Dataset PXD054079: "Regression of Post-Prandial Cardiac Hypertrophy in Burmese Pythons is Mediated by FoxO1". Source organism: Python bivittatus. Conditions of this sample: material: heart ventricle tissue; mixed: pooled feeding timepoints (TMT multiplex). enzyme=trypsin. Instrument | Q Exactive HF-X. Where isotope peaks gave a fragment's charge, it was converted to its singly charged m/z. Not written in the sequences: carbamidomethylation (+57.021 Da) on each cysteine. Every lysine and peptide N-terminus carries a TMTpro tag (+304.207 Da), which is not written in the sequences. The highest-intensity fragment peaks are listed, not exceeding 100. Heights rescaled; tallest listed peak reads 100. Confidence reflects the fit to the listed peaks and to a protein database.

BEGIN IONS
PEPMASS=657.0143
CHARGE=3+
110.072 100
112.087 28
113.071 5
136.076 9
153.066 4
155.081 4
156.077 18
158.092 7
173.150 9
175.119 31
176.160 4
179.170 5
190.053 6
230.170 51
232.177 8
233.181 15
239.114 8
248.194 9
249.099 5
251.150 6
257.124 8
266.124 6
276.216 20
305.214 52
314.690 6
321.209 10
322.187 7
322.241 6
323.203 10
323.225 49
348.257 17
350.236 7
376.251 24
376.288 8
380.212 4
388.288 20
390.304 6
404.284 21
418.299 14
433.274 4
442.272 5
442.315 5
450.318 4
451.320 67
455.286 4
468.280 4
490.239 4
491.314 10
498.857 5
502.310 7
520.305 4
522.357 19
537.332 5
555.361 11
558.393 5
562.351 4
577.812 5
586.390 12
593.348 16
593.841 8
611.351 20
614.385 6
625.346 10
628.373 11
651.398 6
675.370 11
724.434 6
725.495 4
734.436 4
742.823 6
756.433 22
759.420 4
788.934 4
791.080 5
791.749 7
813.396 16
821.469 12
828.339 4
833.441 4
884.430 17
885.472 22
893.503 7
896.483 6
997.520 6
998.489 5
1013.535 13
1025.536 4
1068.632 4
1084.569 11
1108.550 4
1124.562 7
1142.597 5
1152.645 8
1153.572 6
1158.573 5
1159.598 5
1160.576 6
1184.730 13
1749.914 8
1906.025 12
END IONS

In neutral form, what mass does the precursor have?
In daltons, 1968.021, from (m/z − 1.00728) × 3.

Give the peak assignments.
451.320 = y1; 522.357 = y2; 651.398 = y3; 404.284 = b1; 491.314 = b2; 628.373 = b3; 314.690 = b3^2; 756.433 = b4; 885.472 = b5; 1013.535 = b6; 1084.569 = b7; 734.436 = y4-CH4SO; 821.469 = y5-CH4SO; 376.288 = a1; 110.072 = immonium H; 305.214 = cleaved tag

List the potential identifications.
VSHQEQASM(+15.99)EAK
Match confidence: very strong

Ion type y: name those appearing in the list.
y1, y2 and y3.

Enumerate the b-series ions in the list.
b1, b2, b3, b4, b5, b6 and b7.